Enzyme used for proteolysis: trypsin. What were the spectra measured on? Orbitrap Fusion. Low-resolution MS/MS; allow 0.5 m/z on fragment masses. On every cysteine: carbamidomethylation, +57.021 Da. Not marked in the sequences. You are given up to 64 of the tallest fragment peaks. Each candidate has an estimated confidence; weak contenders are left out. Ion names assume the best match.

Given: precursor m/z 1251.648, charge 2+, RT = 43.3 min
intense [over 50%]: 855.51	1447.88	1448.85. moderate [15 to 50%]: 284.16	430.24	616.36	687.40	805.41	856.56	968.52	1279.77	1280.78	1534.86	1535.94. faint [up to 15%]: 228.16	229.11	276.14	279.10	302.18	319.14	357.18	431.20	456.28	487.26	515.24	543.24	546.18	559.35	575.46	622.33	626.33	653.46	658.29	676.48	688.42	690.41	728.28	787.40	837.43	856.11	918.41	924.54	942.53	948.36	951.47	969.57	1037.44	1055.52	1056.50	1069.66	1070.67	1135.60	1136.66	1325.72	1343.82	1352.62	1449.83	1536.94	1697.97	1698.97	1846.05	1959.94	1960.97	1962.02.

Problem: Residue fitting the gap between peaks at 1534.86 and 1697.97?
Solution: Gap of 163.11 observed, consistent with residue mass 163.06 for tyrosine (Y).

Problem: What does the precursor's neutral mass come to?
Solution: Evaluating 2 × (m/z − 1.00728) gives 2501.281 Da.

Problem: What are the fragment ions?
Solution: 559.35 (y5); 616.36 (y6 +G); 687.40 (y7 +A); 855.51 (y9 +PA); 1069.66 (y11 +TL); 1279.77 (y13 +PI); 1447.88 (y15 +PA); 1534.86 (y16 +S); 1697.97 (y17 +Y); 1959.94 (y19 +DF); 302.18 (b3 +DSV); 430.24 (b4 +Q); 543.24 (b5 +I); 658.29 (b6 +D); 805.41 (b7 +F); 1055.52 (b9 +YS); 837.43 (y9-H2O); 284.16 (b3-H2O); 787.40 (b7-H2O); 951.47 (b8-NH3); 1037.44 (b9-H2O); 1135.60 (b10-NH3); 515.24 (a5); 968.52 (b8 or y10); 431.20 (b4 iso1); 688.42 (y7 iso1); 1056.50 (b9 iso1); 1070.67 (y11 iso1); 1280.78 (y13 iso1); 1448.85 (y15 iso1); 1535.94 (y16 iso1); 1698.97 (y17 iso1); 1960.97 (y19 iso1)

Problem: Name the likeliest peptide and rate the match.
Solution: DSVQIDFYSPAPITLPAAGPEVSK
Conf.: 99%

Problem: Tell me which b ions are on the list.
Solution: b3, b4, b5, b6, b7 and b9.

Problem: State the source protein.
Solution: FAD-dependent pyridine nucleotide-disulphide oxidoreductase (Nmar_1785, A9A3Y1), residues 180 to 203.

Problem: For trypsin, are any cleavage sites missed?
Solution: None were missed.